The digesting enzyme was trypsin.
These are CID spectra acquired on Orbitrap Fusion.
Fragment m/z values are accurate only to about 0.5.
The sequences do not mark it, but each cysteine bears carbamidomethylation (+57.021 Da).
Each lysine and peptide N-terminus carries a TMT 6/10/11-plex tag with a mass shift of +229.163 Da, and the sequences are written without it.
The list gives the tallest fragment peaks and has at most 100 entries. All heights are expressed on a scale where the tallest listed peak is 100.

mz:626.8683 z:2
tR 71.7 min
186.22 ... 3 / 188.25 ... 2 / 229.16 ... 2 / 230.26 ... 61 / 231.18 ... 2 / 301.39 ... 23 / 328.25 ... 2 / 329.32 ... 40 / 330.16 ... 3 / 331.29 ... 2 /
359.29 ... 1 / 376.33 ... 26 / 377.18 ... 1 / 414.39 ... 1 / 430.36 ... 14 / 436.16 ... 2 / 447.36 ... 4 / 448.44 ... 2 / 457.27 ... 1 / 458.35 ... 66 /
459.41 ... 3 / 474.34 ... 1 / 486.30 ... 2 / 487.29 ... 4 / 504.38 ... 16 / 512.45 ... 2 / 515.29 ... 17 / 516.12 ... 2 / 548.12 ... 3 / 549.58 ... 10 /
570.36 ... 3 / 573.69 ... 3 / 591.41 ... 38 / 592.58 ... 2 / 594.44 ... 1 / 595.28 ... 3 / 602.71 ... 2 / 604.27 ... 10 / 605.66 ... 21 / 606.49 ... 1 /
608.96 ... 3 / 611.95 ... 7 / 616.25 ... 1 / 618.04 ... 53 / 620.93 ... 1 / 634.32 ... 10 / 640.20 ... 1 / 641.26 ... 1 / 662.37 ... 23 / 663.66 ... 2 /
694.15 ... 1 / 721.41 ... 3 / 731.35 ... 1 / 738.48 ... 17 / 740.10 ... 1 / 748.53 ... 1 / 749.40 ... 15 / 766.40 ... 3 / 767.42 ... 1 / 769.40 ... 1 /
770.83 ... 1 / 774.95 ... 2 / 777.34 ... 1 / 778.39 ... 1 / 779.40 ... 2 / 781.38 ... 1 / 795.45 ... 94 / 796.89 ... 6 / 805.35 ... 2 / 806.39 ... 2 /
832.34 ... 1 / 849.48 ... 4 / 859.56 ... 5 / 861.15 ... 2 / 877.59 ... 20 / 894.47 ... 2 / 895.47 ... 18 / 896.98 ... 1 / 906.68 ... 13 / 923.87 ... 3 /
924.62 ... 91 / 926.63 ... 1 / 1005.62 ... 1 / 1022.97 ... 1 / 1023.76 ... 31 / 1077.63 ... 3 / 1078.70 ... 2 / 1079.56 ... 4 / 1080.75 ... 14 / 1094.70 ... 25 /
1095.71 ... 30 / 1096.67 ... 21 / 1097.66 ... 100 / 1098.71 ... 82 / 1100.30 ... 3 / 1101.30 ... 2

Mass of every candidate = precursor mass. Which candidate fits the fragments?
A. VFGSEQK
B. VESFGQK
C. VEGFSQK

Answer: C
Count of matched b and y ions: 7 for A, 8 for B and 12 for C.

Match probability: 99%
Peak annotations:
301.39 → a(1)
329.32 → b(1)
376.33 → y(1)
377.18 → y(1) M+1
430.36 → a(2)
458.35 → b(2)
459.41 → b(2) M+1
486.30 → y(2)-H2O
504.38 → y(2)
515.29 → b(3)
516.12 → b(3) M+1
591.41 → y(3)
592.58 → y(3) M+1
618.04 → p-H2O^2
662.37 → b(4)
738.48 → y(4)
749.40 → b(5)
795.45 → y(5)
849.48 → a(6)
859.56 → b(6)-H2O
877.59 → b(6)
924.62 → y(6)